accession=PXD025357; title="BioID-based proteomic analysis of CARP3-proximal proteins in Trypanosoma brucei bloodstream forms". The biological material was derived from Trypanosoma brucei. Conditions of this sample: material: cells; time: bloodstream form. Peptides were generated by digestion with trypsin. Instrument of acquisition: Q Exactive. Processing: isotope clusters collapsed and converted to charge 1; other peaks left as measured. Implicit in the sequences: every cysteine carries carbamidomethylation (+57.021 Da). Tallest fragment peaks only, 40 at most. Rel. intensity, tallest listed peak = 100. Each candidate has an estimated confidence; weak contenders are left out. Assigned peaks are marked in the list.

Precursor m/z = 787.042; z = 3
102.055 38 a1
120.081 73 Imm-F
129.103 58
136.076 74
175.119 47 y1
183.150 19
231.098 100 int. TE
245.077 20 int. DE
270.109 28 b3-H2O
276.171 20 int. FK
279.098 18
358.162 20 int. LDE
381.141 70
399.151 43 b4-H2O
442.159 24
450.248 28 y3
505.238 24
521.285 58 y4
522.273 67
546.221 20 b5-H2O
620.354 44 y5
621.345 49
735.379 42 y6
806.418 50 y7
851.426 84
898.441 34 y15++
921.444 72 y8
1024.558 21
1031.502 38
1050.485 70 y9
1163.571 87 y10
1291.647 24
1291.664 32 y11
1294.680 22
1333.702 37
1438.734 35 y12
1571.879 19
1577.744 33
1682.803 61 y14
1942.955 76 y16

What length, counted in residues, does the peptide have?
Length: 20 residues.

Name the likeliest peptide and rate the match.
EGTEFLDEFKLEDADVAFQR
Assignment confidence: high